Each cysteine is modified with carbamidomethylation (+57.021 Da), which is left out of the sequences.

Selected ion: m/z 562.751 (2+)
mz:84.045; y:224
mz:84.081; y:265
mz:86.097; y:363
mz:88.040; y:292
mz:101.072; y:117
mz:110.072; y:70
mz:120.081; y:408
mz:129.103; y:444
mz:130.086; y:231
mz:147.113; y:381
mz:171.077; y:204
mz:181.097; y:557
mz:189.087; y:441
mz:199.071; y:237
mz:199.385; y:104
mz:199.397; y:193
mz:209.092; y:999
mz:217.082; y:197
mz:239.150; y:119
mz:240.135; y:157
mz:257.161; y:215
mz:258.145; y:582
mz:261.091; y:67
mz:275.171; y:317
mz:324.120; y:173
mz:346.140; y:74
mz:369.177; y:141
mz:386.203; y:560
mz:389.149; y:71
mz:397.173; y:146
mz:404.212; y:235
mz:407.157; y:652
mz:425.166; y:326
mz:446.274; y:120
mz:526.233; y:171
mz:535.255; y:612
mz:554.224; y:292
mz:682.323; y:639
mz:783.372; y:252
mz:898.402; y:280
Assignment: EPDTFMEQK (99%)
Modified residues: none
Molecular formula: C48H73N11O18S
Calculated mass: 1123.4856 Da
Share of listed intensity explained: 72%
Cleavages seen: 7 of 8
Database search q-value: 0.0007
Protein match: Cadherin-1 (Cdh1, Q9R0T4)
Location: 516-524
Observed mass: 1123.487 Da
Residues whose order the peaks leave open: E1-P2
Fragment annotation:
147.113 y1 +K
275.171 y2 +Q
404.212 y3 +E
535.255 y4 +M
682.323 y5 +F
783.372 y6 +T
898.402 y7 +D
129.103 y1-H2O
130.086 y1-NH3
257.161 y2-H2O
258.145 y2-NH3
386.203 y3-H2O
209.092 b2-H2O
324.120 b3-H2O
425.166 b4-H2O
189.087 DT-CO internal
199.071 DT-H2O internal
217.082 DT internal
261.091 ME internal
389.149 MEQ internal
84.045 immonium E-H2O
84.081 immonium K-NH3
88.040 immonium D
101.072 immonium Q
120.081 immonium F

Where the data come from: This sample is of Rattus norvegicus origin. Sample details: method: nanoLC-MS/MS, data-dependent acquisition, label-free. Digestion: trypsin.